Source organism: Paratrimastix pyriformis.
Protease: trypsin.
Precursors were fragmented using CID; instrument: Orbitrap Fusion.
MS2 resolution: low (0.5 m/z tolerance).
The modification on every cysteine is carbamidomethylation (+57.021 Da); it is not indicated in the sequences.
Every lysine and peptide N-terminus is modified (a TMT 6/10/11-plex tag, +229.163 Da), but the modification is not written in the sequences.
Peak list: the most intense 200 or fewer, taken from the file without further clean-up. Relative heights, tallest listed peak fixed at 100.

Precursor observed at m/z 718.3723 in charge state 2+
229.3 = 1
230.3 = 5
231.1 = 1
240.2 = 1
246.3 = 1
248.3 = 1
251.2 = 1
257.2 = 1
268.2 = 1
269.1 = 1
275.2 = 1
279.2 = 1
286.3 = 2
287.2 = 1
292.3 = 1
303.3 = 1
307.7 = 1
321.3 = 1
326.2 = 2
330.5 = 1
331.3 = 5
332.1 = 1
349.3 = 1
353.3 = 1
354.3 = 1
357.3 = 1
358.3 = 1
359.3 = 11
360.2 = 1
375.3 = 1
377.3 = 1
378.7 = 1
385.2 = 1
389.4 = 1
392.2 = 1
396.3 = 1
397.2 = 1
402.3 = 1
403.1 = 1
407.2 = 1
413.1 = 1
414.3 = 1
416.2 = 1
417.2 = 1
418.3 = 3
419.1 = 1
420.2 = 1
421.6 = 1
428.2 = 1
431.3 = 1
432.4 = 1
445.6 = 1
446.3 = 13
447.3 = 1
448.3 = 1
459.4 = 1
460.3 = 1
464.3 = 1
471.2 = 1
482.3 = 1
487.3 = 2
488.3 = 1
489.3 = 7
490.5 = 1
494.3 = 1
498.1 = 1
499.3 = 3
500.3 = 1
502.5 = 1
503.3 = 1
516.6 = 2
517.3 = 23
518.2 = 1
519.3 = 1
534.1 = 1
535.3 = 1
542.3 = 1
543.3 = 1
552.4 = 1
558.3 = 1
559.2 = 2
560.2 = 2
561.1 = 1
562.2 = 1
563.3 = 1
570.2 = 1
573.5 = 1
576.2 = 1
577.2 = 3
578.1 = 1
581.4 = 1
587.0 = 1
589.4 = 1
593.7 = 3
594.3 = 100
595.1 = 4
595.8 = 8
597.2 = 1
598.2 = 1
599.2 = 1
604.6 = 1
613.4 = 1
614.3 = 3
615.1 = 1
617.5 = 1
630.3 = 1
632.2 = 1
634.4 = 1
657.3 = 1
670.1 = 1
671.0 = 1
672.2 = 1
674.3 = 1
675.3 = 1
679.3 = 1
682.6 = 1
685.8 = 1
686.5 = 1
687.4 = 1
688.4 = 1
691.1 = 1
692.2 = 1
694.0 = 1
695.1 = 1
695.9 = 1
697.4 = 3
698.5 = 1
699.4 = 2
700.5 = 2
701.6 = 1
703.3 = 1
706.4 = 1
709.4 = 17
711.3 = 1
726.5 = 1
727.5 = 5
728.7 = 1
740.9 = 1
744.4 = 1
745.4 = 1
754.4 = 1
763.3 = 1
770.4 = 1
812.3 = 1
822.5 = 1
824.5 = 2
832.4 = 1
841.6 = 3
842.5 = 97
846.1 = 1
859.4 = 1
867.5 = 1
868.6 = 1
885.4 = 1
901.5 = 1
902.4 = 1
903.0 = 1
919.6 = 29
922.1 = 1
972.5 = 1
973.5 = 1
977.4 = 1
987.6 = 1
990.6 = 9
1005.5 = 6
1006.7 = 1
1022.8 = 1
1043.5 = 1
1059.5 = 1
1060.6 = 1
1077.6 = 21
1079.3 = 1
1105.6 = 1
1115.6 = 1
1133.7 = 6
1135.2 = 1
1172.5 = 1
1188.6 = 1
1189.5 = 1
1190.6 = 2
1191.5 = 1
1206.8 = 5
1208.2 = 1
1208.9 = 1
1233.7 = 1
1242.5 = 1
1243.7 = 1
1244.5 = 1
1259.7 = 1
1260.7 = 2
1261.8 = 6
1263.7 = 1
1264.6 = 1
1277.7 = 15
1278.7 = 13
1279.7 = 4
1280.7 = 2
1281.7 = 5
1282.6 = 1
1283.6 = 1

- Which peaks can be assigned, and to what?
  286.3: y3-NH3+
331.3: a1+
359.3: b1+
360.2: b1+ 13C
418.3: a2+
446.3: b2+
447.3: b2+ 13C
489.3: a3+
499.3: b3-H2O+
500.3: b3-H2O+ 13C
517.3: b3+
518.2: b3+ 13C
594.3: y5+
595.1: y5+ 13C
614.3: b4+
615.1: b4+ 13C
727.5: b5+
842.5: b6+
919.6: y8+
990.6: y9+
1005.5: b7+
1006.7: b7+ 13C
1077.6: y10+
1133.7: b8+
1261.8: b10+

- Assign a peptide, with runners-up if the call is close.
  ESAPIDYQGAR
Probability: 0.99